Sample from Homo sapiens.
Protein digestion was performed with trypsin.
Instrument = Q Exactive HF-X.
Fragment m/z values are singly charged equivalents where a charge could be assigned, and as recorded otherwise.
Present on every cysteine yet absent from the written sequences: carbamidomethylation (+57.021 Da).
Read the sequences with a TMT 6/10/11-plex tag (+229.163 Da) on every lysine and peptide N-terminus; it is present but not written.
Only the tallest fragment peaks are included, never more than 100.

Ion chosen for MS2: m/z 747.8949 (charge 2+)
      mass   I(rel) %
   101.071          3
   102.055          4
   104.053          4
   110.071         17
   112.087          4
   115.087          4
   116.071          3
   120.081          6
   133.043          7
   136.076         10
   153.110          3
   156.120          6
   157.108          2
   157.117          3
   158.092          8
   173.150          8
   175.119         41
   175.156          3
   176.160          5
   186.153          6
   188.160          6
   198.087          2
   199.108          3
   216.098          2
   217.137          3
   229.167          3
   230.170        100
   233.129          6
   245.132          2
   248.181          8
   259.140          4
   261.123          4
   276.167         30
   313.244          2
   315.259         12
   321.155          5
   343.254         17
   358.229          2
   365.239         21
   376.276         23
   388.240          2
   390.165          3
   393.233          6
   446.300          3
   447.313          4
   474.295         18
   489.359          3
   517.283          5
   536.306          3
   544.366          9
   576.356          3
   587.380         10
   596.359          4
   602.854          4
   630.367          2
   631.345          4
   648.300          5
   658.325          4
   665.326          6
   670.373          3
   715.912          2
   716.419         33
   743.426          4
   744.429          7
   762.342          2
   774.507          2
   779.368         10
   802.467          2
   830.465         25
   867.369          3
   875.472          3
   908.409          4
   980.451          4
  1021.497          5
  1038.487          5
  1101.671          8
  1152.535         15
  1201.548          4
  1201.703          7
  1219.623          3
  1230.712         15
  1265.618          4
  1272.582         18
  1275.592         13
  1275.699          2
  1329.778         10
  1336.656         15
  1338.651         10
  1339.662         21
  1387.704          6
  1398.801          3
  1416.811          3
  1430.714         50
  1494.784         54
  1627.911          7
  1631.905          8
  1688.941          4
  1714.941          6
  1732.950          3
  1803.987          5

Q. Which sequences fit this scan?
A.
- LMIENPYETR	confident, 99%

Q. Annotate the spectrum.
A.
- whole tag, 230.170
- prec, 1494.784
- y1, 175.119
- b4, 716.419
- y2, 276.167
- b5, 830.465
- b2, 474.295
- b1, 343.254
- y9, 1152.535
- a1, 315.259
- imm. Y, 136.076
- b3, 587.380
- y6, 779.368
- y1-NH3, 158.092
- y5, 665.326
- y8, 1021.497
- y5-NH3, 648.300
- imm. R-NH3, 112.087
- y7, 908.409
- y2-NH3, 259.140
- imm. E, 102.055
- imm. M, 104.053
- internal-PYE, 390.165
- a2, 446.300
- b8, 1219.623
- y1-H2O, 157.108
- a5, 802.467
- y6-NH3, 762.342

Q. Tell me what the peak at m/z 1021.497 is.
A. Peak m/z 1021.497 -> y8: the last 8 residues (IENPYETR), charge 1+.

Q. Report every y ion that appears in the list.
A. y1, y2, y5, y6, y7, y8 and y9.

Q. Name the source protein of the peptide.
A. Protein unc-119 homolog B (UNC119B, A6NIH7), residues 217 to 226.